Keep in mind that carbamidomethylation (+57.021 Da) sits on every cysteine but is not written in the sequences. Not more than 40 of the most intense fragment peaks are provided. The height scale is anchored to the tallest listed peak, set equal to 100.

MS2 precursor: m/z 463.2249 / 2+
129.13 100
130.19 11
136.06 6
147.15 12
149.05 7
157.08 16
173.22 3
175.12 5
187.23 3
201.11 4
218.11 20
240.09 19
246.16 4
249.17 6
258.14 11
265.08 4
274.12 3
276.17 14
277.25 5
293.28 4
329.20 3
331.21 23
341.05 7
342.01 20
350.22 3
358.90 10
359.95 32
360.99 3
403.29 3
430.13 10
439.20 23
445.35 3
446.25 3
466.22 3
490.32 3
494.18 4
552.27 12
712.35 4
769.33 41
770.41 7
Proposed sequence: GVGCLYEK, probability 0.99
Modifications: only the fixed ones
Elemental formula: C40H64N10O13S
Precursor mass error: -2.4 ppm
Explained intensity: 52%
Bond coverage: 6 of 7
Taxon: Homo sapiens
Neutral mass: 924.435 Da
Order not fixed by the main ion series: G1-V2
Assigned peaks:
147.15 → y1 +K
276.17 → y2 +E
439.20 → y3 +Y
552.27 → y4 +L
712.35 → y5 +C
769.33 → y6 +G
157.08 → b2 +GV
258.14 → y2-H2O
129.13 → a2
136.06 → imm. Y
770.41 → y6 isotope

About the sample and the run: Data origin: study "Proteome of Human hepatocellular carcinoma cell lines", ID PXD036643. This one is from Homo sapiens. Experimental condition: run type: fraction series; strain: HCCLM3; material: cultured cells; health: hepatocellular carcinoma; medium: DMEM with 10% fetal bovine serum; extract: whole-cell lysate tryptic peptides, high-pH reversed-phase fractionated; fraction: 2. Enzymatic digestion was performed using trypsin. Instrument: Q Exactive HF; fragmentation: HCD. Expect fragment mass errors of up to 0.5 m/z.